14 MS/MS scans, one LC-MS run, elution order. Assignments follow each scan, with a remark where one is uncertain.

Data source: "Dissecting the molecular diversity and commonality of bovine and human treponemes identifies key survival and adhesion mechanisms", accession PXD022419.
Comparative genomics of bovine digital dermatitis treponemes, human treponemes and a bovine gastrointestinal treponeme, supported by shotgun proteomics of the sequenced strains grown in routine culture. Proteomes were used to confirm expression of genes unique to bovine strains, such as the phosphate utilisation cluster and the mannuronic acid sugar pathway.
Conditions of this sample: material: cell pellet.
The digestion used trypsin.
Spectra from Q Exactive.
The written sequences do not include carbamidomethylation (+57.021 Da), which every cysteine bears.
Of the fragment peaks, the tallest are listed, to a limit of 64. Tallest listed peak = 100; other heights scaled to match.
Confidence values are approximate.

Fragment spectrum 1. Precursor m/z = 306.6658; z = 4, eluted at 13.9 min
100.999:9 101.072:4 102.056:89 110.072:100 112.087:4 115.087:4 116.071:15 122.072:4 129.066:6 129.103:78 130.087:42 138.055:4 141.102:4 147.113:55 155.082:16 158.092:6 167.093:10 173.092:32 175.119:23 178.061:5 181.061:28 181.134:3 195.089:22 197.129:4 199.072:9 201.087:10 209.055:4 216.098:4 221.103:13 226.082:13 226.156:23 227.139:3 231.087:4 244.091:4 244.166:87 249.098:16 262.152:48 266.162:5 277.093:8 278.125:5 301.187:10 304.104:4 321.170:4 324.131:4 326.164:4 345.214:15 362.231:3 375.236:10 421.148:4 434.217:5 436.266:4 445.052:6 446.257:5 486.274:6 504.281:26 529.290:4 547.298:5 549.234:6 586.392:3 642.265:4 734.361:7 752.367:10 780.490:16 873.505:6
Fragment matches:
y1 +K 147.11
y2 +P 244.17
y3 +T 345.21
y5 +KL 586.39
y6++ +H 362.23
b2 +AE 201.09
y1-H2O 129.10
y1-NH3 130.09
y2-H2O 226.16
y2-NH3 227.14
y8-H2O++ 446.26
a2 173.09
int EGH 324.13
int GHKL 436.27
E immonium 102.06
H immonium 110.07
Peptide: AENEGHKLTPK
Match probability: 0.99

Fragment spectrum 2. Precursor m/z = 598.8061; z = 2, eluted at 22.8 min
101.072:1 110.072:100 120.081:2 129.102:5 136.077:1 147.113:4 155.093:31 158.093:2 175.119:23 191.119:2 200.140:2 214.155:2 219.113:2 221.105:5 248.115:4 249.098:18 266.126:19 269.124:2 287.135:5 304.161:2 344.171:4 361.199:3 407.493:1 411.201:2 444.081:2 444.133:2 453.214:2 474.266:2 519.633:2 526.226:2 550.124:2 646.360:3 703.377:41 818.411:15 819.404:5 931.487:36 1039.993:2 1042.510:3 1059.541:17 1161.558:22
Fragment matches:
y1 +R 175.12
y2 +E 304.16
y4 +GI 474.27
y6 +AT 646.36
y7 +G 703.38
y8 +D 818.41
y9 +L 931.49
y10 +Q 1059.54
b2 +HQ 266.13
y1-NH3 158.09
y2-NH3 287.14
y10-NH3 1042.51
b2-H2O 248.12
b2-NH3 249.10
b3-H2O 361.20
Q immonium 101.07
H immonium 110.07
Peptide: HQLDGATGIER
Match probability: 0.99

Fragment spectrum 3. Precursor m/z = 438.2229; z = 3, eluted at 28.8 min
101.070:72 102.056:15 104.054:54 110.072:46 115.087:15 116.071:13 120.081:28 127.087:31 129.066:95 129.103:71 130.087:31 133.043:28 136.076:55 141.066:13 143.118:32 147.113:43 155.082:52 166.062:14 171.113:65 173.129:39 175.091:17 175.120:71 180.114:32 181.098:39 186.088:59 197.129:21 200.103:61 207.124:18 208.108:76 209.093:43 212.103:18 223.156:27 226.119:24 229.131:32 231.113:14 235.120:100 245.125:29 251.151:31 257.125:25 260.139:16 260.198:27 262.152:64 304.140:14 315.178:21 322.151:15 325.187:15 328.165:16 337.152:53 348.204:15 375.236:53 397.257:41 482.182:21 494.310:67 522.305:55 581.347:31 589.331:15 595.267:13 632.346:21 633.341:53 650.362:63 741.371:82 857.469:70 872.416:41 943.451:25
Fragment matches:
y1 +K 147.11
y2 +I 260.20
y3 +H 397.26
y4 +P 494.31
y5 +S 581.35
y6 +C 741.37
y7 +M 872.42
y8 +A 943.45
b2 +LG 171.11
y1-H2O 129.10
y1-NH3 130.09
a2 143.12
int GAG 186.09
int AGA 200.10
int GAGA 257.13
int SPH-H2O 304.14
int SPH 322.15
int PHI 348.20
int CSPH 482.18
M immonium 104.05
H immonium 110.07
C(cam) immonium 133.04
Peptide: LGAGAAMCSPHIK
Match probability: 0.99

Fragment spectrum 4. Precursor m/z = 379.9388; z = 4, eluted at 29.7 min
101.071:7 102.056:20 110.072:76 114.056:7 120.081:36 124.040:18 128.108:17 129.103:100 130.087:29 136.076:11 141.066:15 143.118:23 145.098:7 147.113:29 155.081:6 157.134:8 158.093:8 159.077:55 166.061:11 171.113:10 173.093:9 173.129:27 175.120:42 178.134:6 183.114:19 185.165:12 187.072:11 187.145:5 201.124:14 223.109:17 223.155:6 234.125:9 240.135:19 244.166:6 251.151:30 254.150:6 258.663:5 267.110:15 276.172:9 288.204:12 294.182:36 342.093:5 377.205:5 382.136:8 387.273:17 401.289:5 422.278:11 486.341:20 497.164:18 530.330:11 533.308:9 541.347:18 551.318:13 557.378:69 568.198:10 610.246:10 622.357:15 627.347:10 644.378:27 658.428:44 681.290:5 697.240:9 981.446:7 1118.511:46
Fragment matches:
y1 +K 147.11
y2 +F 294.18
y3 +K 422.28
y4 +E 551.32
y5 +A 622.36
y8 +EDD 981.45
y9 +H 1118.51
b2 +DA 187.07
y1-H2O 129.10
y1-NH3 130.09
y2-H2O 276.17
y4-H2O 533.31
a2 159.08
int HED 382.14
int HEDD 497.16
E immonium 102.06
H immonium 110.07
F immonium 120.08
Peptide: DAVLHEDDAEKFK
Match probability: 0.99
Probable co-eluting peptide: VTAVVLR, 2+, precursor 379.25. Ions: y1 175.12, b2 201.12, y2 288.20, y3 387.27, y4 486.34, y5 557.38, y6 658.43

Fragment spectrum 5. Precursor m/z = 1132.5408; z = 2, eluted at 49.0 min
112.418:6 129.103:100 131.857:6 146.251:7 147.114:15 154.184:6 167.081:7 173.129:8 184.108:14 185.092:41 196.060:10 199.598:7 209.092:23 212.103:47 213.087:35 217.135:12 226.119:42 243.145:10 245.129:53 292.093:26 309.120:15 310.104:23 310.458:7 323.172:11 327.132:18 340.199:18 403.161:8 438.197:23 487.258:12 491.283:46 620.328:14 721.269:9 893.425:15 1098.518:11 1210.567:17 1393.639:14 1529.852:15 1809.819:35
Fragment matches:
y1 +K 147.11
y5 491.28
y6 +E 620.33
y8 +CI 893.43
y16 1809.82
b2 +DP 213.09
b3 +N 327.13
y1-H2O 129.10
b3-H2O 309.12
b3-NH3 310.10
b4-NH3 438.20
a2 185.09
int PNK 340.20
int PFIE 487.26
Peptide: DPNKPFIENGCVCIEGSSIK
Match probability: 0.90

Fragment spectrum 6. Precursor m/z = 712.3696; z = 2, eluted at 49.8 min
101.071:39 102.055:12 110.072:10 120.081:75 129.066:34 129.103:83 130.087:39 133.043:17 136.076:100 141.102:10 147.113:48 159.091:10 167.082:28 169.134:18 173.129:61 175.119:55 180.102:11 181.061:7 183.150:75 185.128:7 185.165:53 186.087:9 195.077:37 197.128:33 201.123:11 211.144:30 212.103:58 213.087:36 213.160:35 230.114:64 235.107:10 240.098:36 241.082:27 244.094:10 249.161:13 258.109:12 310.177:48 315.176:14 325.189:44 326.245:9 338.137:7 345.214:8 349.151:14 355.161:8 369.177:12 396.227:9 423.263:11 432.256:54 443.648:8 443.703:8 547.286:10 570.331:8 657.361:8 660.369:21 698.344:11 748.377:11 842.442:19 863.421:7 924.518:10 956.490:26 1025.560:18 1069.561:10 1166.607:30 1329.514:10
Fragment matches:
y1 +K 147.11
y2 +Y 310.18
y3 +L 423.26
y4 +F 570.33
y5 +S 657.36
y7 +AN 842.44
y8 +N 956.49
y9 +L 1069.56
y10 +P 1166.61
b2 +QE 258.11
b3 +P 355.16
y1-H2O 129.10
y1-NH3 130.09
b2-H2O 240.10
b2-NH3 241.08
b3-NH3 338.14
a1 101.07
a2 230.11
int PLN 325.19
int NSF 349.15
int PLNA 396.23
E immonium 102.06
F immonium 120.08
Y immonium 136.08
Peptide: QEPLNANSFLYK
Match probability: 0.99

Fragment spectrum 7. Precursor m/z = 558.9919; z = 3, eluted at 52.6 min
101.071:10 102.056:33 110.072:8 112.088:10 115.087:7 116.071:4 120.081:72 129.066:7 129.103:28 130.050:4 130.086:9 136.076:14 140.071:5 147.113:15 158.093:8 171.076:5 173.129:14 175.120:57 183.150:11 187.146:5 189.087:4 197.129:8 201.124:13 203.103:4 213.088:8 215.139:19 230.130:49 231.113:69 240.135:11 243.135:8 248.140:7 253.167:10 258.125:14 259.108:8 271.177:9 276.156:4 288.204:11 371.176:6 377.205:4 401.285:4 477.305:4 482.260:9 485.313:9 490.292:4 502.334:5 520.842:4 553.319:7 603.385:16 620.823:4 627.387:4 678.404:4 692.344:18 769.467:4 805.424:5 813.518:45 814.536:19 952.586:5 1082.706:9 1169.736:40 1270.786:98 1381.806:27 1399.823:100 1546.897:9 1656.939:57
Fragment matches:
y1 +R 175.12
y2 +I 288.20
y3 +I 401.29
y4 +T 502.33
y5 +T 603.39
y7 +PI 813.52
y8++ +R 485.31
y9 +L 1082.71
y10 +S 1169.74
y11 +T 1270.79
y12 +E 1399.82
y13 +F 1546.90
y1-NH3 158.09
y2-NH3 271.18
y8-NH3 952.59
y11-NH3++ 627.39
y12-H2O 1381.81
b2-H2O 258.13
b2-NH3 259.11
a1 101.07
a2 248.14
precursor-NH3+++ 553.32
int TS-H2O 171.08
int SL-CO 173.13
int IT-CO 187.15
int TS 189.09
int IT-H2O 197.13
int SL 201.12
int TT 203.10
int IT 215.14
E immonium 102.06
R-NH3 immonium 112.09
F immonium 120.08
Peptide: QFETSLRPITTIIR
Match probability: 0.99

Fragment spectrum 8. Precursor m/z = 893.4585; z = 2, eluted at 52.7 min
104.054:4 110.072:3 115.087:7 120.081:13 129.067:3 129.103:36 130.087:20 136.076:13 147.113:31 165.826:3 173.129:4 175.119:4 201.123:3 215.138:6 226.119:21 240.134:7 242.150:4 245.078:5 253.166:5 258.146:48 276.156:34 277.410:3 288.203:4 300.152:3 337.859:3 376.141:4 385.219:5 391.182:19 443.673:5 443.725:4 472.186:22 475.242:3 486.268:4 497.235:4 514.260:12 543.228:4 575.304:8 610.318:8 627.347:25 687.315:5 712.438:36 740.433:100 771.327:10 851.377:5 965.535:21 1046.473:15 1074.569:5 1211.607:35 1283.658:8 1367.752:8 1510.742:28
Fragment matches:
y1 +K 147.11
y2 +E 276.16
y3 +D 391.18
y5 +AL 575.30
y9 1046.47
b3 +IRD 385.22
b4 +E 514.26
b5 +L 627.35
b6 +L 740.43
b8 +PQ 965.54
b10 +MD 1211.61
b13 +ALD 1510.74
y1-H2O 129.10
y1-NH3 130.09
y2-H2O 258.15
b2-NH3 253.17
b4-NH3 497.24
b5-NH3 610.32
a4 486.27
a6 712.44
int PQ 226.12
int DE 245.08
int DAL 300.15
int PQMD 472.19
M immonium 104.05
Peptide: IRDELLPQMDALDEK
Match probability: 0.99

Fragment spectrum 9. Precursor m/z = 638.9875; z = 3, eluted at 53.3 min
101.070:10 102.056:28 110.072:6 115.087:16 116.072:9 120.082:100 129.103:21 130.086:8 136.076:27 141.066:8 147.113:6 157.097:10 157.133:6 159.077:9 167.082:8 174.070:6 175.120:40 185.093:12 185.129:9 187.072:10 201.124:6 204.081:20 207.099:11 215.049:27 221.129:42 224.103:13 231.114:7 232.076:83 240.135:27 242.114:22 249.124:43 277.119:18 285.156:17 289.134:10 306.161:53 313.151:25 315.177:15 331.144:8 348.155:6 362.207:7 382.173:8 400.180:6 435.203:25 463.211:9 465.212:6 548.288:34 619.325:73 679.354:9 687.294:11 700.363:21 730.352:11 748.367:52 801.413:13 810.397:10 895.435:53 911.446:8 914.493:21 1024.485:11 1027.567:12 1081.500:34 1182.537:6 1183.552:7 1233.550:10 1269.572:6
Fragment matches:
y1 +R 175.12
y5 679.35
y6 +M 810.40
y7 +T 911.45
Q immonium 101.07
E immonium 102.06
F immonium 120.08
Y immonium 136.08
Peptide: KLDELYNQTMQQFTR
Match probability: 0.90
Probable co-eluting peptide: ACVPSGASTGEFEALEMR, 3+, precursor 637.96. Ions: b2 232.08, y2 306.16, b3 331.14, y3 435.20, y4 548.29, y5 619.33, y6 748.37, y7 895.44, y9 1081.50, y11 1269.57

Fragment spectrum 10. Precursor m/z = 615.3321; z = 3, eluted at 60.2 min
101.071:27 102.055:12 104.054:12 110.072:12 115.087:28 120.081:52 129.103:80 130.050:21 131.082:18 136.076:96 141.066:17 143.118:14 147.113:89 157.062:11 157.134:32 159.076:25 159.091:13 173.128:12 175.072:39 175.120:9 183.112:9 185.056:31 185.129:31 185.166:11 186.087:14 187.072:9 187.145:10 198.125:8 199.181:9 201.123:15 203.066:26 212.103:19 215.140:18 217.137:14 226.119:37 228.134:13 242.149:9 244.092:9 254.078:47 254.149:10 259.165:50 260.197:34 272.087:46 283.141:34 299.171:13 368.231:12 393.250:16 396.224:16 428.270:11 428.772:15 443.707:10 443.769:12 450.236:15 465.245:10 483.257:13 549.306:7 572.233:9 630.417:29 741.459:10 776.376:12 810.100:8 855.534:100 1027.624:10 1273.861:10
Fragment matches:
y1 +K 147.11
y2 +L 260.20
y3++ +L 187.15
y6 +GLS 630.42
y8 +PQ 855.53
y8++ 428.27
y10 +AT 1027.62
b2 +DS 203.07
y1-H2O 129.10
y7-NH3 741.46
b2-H2O 185.06
b3-H2O 272.09
b7-H2O 572.23
a2 175.07
int PQG 283.14
int ANL 299.17
int PQGL 396.22
int PQGLS 483.26
Q immonium 101.07
Peptide: DSSAGTANLATPQGLSLLK
Match probability: 0.90

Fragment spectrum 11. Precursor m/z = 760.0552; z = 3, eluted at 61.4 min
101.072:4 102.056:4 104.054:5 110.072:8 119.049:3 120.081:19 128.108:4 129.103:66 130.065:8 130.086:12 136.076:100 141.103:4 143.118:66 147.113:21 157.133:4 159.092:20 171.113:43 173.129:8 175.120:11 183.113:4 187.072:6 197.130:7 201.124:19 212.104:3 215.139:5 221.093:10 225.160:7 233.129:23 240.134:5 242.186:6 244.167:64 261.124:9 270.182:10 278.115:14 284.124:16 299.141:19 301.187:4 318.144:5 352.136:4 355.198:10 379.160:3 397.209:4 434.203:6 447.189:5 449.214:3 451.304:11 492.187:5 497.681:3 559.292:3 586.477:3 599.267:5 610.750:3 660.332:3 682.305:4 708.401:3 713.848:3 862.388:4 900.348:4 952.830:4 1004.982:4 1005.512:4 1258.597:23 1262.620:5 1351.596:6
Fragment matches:
y1 +K 147.11
y2 +P 244.17
y4 +WE 559.29
y5 +T 660.33
y7 +SD 862.39
y11 1258.60
y18++ 1004.98
b2 +GI 171.11
b3 +V 270.18
y1-H2O 129.10
y1-NH3 130.09
y3-H2O 355.20
a2 143.12
a3 242.19
int VT-CO 173.13
int VT-H2O 183.11
int AD 187.07
int VT 201.12
int GY 221.09
int GYG 278.12
int PAD 284.12
int YGM 352.14
int TGYG 379.16
int PADL 397.21
int PADLSD 599.27
E immonium 102.06
M immonium 104.05
Y immonium 136.08
W immonium 159.09
Peptide: GIVTGYGMLKPADLSDTWEPK
Match probability: 0.90

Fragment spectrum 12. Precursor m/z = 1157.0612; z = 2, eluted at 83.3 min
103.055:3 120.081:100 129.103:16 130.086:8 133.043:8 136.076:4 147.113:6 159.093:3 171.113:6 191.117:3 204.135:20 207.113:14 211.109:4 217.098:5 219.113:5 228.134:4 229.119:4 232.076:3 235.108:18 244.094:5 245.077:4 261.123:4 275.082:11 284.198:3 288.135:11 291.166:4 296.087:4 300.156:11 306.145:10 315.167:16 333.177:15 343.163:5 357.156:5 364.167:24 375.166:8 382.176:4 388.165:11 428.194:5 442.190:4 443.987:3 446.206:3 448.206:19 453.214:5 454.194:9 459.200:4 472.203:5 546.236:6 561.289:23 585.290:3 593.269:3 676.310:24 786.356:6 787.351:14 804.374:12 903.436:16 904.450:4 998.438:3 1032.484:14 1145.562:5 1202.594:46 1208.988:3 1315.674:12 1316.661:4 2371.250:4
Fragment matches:
y1 +K 147.11
y2 +G 204.14
y3 +E 333.18
y4 +D 448.21
y5 +L 561.29
y6 +D 676.31
y7 +Q 804.37
y8 +V 903.44
y9 +E 1032.48
y10 +L 1145.56
y11 +G 1202.59
y12 +L 1315.67
b2 +FS 235.11
b3 +F 382.18
b4 +A 453.21
b9 998.44
y1-H2O 129.10
y1-NH3 130.09
y3-H2O 315.17
y7-H2O 786.36
y7-NH3 787.35
b2-H2O 217.10
b3-H2O 364.17
b6-H2O 593.27
a2 207.11
int LG 171.11
int FA-CO 191.12
int EV-H2O 211.11
int FA 219.11
int NL 228.13
int EV 229.12
int AC 232.08
int QD 244.09
int DE 245.08
int CN 275.08
int LLG 284.20
int SFA-H2O 288.14
int GLE 300.16
int SFA 306.15
int VQD 343.16
int CNL 388.17
int ACNL 459.20
int EVQD 472.20
F immonium 120.08
C(cam) immonium 133.04
Peptide: FSFASACNLLGLEVQDLDEGK
Match probability: 0.99

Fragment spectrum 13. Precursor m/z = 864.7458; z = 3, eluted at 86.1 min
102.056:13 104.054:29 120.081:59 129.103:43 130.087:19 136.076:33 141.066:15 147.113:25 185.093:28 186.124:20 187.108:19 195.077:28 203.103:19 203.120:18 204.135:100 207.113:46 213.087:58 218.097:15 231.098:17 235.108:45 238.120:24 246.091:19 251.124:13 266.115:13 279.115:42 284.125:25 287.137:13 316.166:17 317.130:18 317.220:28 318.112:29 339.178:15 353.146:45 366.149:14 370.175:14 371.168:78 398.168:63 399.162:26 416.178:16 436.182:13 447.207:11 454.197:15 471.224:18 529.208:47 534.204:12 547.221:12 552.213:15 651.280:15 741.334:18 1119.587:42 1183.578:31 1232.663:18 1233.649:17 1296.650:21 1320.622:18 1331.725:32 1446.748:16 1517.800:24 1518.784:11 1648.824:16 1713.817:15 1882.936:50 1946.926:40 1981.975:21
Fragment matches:
y1 +K 147.11
y2 +G 204.14
y3 +I 317.22
y10 1183.58
y11 +I 1296.65
y17 1946.93
b2 +ET 231.10
b4 +AN 416.18
b5 +M 547.22
y1-H2O 129.10
y1-NH3 130.09
y2-H2O 186.12
y2-NH3 187.11
y10-CH4SO 1119.59
y11-CH4SO 1232.66
y14-CH4SO 1517.80
y17-CH4SO 1882.94
b2-H2O 213.09
b3-H2O 284.13
b4-H2O 398.17
b5-H2O 529.21
a1 102.06
a2 203.10
int TAN 287.14
int ANM 317.13
int MAD 318.11
int SFM 366.15
M immonium 104.05
F immonium 120.08
Y immonium 136.08
Peptide: ETANMVSFMADVIGIRDDM(+15.99)YIGK
Match probability: 0.90

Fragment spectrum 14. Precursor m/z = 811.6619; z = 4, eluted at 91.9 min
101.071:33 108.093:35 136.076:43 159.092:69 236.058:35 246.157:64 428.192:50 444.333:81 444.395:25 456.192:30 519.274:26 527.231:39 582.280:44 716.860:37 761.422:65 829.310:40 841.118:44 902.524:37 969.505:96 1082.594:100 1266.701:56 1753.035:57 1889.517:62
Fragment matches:
y2 +AR 246.16
y7 761.42
y9 +AH 969.51
y10 +I 1082.59
y12 +AI 1266.70
b4-NH3 456.19
b5-NH3 527.23
a1 101.07
W immonium 159.09
Peptide: QTGWAMLASNSVQEVM(+15.99)DLAIIAHTATLEAR
Match probability: 0.35
Lower-ranked matches: QTGWAM(+15.99)LASNSVQEVMDLAIIAHTATLEAR, probability 0.25
The fragments leave the site open.